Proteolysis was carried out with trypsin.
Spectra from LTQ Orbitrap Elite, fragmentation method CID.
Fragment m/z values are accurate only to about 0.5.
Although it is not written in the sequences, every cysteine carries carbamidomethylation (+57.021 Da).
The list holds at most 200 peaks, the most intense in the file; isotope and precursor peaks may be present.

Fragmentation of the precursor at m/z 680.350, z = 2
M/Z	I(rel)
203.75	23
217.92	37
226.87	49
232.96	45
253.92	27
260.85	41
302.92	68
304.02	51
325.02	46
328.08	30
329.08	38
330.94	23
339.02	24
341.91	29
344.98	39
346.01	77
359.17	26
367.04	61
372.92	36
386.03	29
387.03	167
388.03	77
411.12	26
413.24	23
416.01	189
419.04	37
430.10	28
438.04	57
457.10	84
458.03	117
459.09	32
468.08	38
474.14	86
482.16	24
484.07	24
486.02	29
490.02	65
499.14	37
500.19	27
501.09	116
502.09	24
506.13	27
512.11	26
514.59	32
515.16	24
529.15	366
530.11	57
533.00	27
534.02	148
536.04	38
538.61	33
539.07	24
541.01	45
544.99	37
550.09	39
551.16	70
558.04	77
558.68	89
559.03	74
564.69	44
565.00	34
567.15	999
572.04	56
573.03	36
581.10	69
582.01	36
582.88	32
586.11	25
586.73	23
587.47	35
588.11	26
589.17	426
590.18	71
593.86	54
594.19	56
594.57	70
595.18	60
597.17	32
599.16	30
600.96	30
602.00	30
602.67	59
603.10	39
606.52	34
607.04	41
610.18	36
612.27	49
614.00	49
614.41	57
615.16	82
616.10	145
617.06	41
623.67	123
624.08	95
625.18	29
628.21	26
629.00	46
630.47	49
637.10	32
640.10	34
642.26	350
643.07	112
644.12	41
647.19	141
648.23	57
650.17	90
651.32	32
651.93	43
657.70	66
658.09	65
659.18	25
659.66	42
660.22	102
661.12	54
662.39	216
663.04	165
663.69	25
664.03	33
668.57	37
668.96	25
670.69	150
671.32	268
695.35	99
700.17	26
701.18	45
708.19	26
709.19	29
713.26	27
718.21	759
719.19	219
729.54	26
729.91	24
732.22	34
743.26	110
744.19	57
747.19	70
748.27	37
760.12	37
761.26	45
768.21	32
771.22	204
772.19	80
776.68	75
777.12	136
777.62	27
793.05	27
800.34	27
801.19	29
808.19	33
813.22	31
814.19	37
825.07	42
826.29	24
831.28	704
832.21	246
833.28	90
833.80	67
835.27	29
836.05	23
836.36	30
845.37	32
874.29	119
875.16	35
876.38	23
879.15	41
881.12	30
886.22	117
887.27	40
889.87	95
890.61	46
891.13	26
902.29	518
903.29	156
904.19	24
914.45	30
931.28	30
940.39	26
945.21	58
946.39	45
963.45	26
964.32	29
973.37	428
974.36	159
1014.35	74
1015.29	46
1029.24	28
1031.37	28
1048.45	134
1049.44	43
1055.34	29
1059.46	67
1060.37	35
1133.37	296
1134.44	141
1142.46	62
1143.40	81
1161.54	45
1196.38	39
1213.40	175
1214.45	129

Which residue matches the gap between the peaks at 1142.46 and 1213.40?
Gap: 70.94 | Match: alanine (A) | Residue mass: 71.04

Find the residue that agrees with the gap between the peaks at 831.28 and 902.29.
The separation is 71.01, consistent with alanine (A) at residue mass 71.04.

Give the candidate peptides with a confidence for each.
ILCAALEDQQAK (very strong, 99%)

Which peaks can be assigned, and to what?
y3 at 346.01, b3 at 387.03, y7(2+) at 416.01, a4 at 430.10, y4-17 at 457.10, b4 at 458.03, b4 iso1 at 459.09, y4 at 474.14, a5 at 501.09, b5 at 529.15, b5 iso1 at 530.11, y10(2+) at 567.15, y5 at 589.17, y5 iso1 at 590.18, y11(2+) at 623.67, b6 at 642.26, b6 iso1 at 643.07, p-18(2+) at 671.32, y6-18 at 700.17, y6 at 718.21, y6 iso1 at 719.19, a7 at 743.26, b7 at 771.22, b7 iso1 at 772.19, y7 at 831.28, y7 iso1 at 832.21, b8 at 886.22, b8 iso1 at 887.27, y8 at 902.29, y8 iso1 at 903.29, y9 at 973.37, y9 iso1 at 974.36, b9 at 1014.35, b9 iso1 at 1015.29, y10 at 1133.37, y10 iso1 at 1134.44, b10 at 1142.46, b11 at 1213.40, b11 iso1 at 1214.45

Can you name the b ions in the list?
b3, b4, b5, b6, b7, b8, b9, b10 and b11.

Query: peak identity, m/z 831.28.
The signal at m/z 831.28 corresponds to y7, namely the last 7 residues (LEDQQAK), charge 1+.

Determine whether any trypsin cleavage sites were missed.
No, none.